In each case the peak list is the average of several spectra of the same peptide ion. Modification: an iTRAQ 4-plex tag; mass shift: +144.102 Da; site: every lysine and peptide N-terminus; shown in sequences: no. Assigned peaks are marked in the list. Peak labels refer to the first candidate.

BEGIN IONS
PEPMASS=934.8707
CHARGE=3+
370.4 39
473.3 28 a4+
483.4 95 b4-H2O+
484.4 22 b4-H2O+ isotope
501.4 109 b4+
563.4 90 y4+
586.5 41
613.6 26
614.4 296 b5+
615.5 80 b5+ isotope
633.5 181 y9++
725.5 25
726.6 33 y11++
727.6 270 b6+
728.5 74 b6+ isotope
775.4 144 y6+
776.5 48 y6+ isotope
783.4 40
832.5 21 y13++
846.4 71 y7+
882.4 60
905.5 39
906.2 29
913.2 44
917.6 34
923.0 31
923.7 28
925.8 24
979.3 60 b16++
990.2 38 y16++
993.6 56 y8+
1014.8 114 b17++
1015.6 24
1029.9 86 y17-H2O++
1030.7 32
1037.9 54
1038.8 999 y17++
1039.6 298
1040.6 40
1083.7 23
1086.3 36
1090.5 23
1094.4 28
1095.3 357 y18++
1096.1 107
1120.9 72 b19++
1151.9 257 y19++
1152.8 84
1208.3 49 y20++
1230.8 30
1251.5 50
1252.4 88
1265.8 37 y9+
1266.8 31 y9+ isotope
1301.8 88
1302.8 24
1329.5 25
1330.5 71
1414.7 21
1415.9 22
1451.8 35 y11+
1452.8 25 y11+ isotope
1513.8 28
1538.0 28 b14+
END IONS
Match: GVSLLLPTDVVIADKFAPDANSK, almost certain
PTMs: only the fixed ones
Formula: C119[13C]9H212N29[15N]3O37
Theoretical neutral mass: 2801.5904 Da
Matched intensity: 70%
Backbone bonds with an ion: 12 of 22

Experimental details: Origin (species): Arabidopsis thaliana. Fragmented using CID. Fragment m/z values are accurate only to about 0.5.